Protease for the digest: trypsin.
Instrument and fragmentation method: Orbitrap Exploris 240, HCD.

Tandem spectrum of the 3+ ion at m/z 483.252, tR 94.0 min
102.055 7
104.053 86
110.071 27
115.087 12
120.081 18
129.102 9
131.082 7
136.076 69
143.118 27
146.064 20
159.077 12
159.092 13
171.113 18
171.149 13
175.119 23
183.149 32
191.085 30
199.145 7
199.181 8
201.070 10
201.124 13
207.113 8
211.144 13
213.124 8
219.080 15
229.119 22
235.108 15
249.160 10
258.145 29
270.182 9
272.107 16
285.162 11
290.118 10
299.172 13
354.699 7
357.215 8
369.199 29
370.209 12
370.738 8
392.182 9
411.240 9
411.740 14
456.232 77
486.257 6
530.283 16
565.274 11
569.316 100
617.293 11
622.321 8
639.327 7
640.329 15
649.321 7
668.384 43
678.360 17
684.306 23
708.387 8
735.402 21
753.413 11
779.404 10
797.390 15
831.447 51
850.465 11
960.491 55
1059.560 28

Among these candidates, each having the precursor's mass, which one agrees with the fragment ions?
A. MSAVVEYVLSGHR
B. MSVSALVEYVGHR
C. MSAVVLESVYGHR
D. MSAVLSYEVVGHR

A fits best.

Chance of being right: 99%
Identified fragments: imm(E) at 102.055 | imm(M) at 104.053 | imm(H) at 110.071 | int. SA-CO at 131.082 | imm(Y) at 136.076 | int. AV-CO at 143.118 | int. SA at 159.077 | int. AV at 171.113 | int. VV-CO at 171.149 | y1 at 175.119 | a2 at 191.085 | int. VV at 199.145 | b2-H2O at 201.070 | int. LS at 201.124 | b2 at 219.080 | int. VE at 229.119 | int. SAV at 258.145 | int. AVV at 270.182 | b3-H2O at 272.107 | y5++ at 285.162 | b3 at 290.118 | int. SAVV at 357.215 | y3 at 369.199 | int. VEY at 392.182 | y4 at 456.232 | y9++ at 530.283 | y5 at 569.316 | b6 at 617.293 | y6 at 668.384 | y7 at 831.447 | y8 at 960.491 | y9 at 1059.560